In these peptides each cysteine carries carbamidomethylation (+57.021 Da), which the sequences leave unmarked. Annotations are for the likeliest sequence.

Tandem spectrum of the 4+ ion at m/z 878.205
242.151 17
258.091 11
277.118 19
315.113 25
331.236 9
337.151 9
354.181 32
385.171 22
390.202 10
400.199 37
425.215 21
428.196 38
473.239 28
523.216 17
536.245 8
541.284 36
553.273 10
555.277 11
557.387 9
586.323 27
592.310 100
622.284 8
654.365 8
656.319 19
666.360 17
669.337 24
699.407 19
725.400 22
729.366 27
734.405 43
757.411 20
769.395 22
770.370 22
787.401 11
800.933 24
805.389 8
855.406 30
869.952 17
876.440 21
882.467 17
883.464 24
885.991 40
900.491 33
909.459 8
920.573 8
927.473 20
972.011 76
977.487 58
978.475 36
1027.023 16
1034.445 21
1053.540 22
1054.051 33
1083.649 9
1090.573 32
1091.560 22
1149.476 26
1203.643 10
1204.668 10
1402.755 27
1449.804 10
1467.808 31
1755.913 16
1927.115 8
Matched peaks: [(592.310, "y5"), (729.366, "y6"), (876.440, "y7"), (977.487, "y8"), (1090.573, "y9"), (1203.643, "y10"), (666.360, "y11^2"), (1402.755, "y12"), (1755.913, "y16"), (787.401, "b7"), (900.491, "b8"), (869.952, "y16-NH3^2"), (1027.023, "y19-NH3^2"), (769.395, "b7-H2O"), (770.370, "b7-NH3"), (882.467, "b8-H2O"), (883.464, "b8-NH3"), (315.113, "int. PCG"), (354.181, "int. PGAQ"), (390.202, "int. FEL"), (425.215, "int. PGAQA"), (428.196, "int. LPCG"), (473.239, "int. PVFE"), (541.284, "int. PCGII"), (553.273, "int. PGAQAQ"), (586.323, "int. PVFEL"), (669.337, "int. PCGIIQ"), (699.407, "int. PVFELL")]
Call: NSPVFELLPCGIIQGEPGAQAQLITFHPSFNK (high)
Modifications: only the fixed ones
Calculated mass: 3508.7813 Da
Explained intensity: 50%
Bonds covered: 11 of 31
Source protein: Aladin (Aaas, P58742)
Precursor neutral mass: 3508.791 Da
Order not shown by the fragments: N1-L7, P9-E16, P17-Q20, P28-K32

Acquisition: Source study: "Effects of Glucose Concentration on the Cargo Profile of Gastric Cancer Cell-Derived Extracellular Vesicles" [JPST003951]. The sample is from Mus musculus. The sample: strain: GAN-KP gastric cancer cells; material: extracellular vesicles from conditioned medium. The peptides come from proteins digested with trypsin. Data were collected on Q Exactive.